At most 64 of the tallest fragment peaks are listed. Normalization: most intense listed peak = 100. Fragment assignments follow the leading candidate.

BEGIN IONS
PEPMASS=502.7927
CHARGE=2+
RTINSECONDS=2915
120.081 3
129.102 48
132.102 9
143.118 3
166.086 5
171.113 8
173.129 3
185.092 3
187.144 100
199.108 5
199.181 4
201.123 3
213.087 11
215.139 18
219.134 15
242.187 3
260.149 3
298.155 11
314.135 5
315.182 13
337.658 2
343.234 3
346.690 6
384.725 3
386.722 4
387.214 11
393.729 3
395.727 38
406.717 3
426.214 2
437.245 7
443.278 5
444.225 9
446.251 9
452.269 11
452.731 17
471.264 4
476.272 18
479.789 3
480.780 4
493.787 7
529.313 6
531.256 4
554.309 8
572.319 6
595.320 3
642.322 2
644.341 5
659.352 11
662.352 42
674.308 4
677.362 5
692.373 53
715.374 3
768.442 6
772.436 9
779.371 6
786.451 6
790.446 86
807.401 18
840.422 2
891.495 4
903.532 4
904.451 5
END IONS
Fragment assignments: 132.102 [y1]; 187.144 [a2]; 201.123 [y2-H2O]; 215.139 [b2]; 219.134 [y2]; 242.187 [internal LK]; 315.182 [internal KW]; 343.234 [b3]; 384.725 [b6-H2O 2+]; 386.722 [y6-H2O 2+]; 387.214 [y6-NH3 2+]; 393.729 [b6 2+]; 395.727 [y6 2+]; 426.214 [internal WKE-H2O]; 437.245 [b7 2+]; 443.278 [internal KWK]; 444.225 [internal WKE]; 452.269 [y7 2+]; 476.272 [y4]; 493.787 [parent-H2O 2+]; 529.313 [b4]; 531.256 [internal WKES]; 572.319 [internal KWKE]; 644.341 [y5-H2O]; 662.352 [y5]; 768.442 [b6-H2O]; 772.436 [y6-H2O]; 786.451 [b6]; 790.446 [y6]; 903.532 [y7]
Proposed peptides:
- TLKWKESL, 99%
Calculated mass: 1003.5702 Da
Precursor mass error: +0.6 ppm
Explained intensity: 62%
Backbone bonds with an ion: 6 of 7
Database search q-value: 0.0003
Protein match: Glycerol-3-phosphate acyltransferase 1, mitochondrial (GPAM, Q9HCL2)
Protein's organism: Homo sapiens
Observed mass: 1003.571 Da
Stretches of unproven order: K5-E6
Looks chimeric with: TPDPSRSVF [z=2] - 166.086 [y1]; 199.108 [b2]; 314.135 [b3]; 595.320 [y5]; 692.373 [y6]; 807.401 [y7]; 840.422 [b8]; 904.451 [y8]

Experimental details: Sample species: Homo sapiens. Which protease was used? None; the peptides were measured undigested. Fragment spectra were generated by HCD and measured on Orbitrap Fusion Lumos.